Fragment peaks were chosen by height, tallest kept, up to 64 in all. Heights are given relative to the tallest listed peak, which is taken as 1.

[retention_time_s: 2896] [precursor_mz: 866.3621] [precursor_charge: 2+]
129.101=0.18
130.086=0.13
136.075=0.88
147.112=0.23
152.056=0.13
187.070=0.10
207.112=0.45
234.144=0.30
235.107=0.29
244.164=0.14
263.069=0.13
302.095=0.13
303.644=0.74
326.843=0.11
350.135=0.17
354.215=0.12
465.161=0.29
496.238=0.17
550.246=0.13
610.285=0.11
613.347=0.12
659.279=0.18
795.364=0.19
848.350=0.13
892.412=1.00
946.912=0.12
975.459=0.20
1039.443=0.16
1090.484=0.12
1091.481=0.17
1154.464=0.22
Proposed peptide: YADDIDM[Oxidation]PGQNFDSK
Confidence: very strong, 99%
Modifications: oxidation on M7
Formula: C73H106N18O29S
Theoretical neutral mass: 1730.7094 Da
Precursor mass error: +0.2 ppm
Cleavages seen: 10 of 14
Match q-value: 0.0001
Protein: Pre-mRNA-splicing factor SLU7 (SLU7, O95391)
Order taken from the database: Y1-A2, I5-D6, G9-Q10, F12-D13
Fragment matches: 147.112 [y1+], 234.144 [y2+], 496.238 [y4+], 610.285 [y5+], 795.364 [y7+], 892.412 [y8+], 1039.443 [y9+], 235.107 [b2+], 350.135 [b3+], 465.161 [b4+], 129.101 [y1-H2O+], 130.086 [y1-NH3+], 207.112 [a2+], 187.070 [int. AD], 263.069 [int. DM[Oxidation]], 302.095 [int. ADD], 659.279 [int. PGQNFD], 136.075 [immonium Y]

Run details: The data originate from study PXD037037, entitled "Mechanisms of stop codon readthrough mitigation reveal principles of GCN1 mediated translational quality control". Species in the dataset: Caenorhabditis elegans and Homo sapiens. Digestion protease: trypsin. Fragmentation by HCD; spectra measured on Q Exactive HF.